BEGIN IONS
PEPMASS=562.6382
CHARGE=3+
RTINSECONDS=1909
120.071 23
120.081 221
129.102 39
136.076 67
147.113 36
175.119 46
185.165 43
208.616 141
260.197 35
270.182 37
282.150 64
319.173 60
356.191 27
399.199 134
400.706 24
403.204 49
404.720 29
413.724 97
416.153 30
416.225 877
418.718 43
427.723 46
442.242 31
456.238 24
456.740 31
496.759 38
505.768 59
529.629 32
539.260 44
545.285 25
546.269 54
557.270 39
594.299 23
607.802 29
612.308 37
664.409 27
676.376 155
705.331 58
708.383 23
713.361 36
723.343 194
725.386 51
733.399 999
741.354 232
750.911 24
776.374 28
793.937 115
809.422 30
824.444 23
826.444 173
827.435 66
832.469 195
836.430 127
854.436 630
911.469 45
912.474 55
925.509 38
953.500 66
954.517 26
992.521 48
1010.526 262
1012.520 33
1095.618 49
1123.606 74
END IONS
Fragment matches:
mz,ion
175.12,y(1) +R
319.17,y(3) +GS
416.23,y(4) +P
208.62,y(4)^2+
282.15,y(5)^2+ +F
676.38,y(6) +L
733.40,y(7) +G
832.47,y(8) +V
442.24,b(4)
557.27,b(5) +D
741.35,b(7) +PS
854.44,b(8) +L
427.72,b(8)^2+
953.50,b(9) +V
1010.53,b(10) +G
505.77,b(10)^2+
1123.61,b(11) +L
399.20,y(4)-NH3
545.29,y(5)-H2O
546.27,y(5)-NH3
539.26,b(5)-H2O
723.34,b(7)-H2O
836.43,b(8)-H2O
418.72,b(8)-H2O^2+
992.52,b(10)-H2O
496.76,b(10)-H2O^2+
713.36,a(7)
826.44,a(8)
925.51,a(9)
1095.62,a(11)
270.18,internal LVG
120.08,imm. F
Likeliest peptide: EGVRDPSLVGLFPGSR (99%)
Molecular formula: C74H120N22O23
Calculated monoisotopic mass: 1684.8897 Da
Matched intensity: 80%
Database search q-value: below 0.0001
Organism: Akkermansia muciniphila
Neutral mass: 1684.893 Da
Order taken from the database: E1-R4, P6-S7, G14-S15

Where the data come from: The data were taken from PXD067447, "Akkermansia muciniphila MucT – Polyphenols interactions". Species: Akkermansia muciniphila ATCC BAA-835. Experimental condition: strain: MucT (ATCC BAA-835); material: cells; medium: basal medium; treatment: vehicle control; time: 12 h. Digestion: trypsin. The measurements used Orbitrap Exploris 480 as the mass spectrometer and HCD for fragmentation.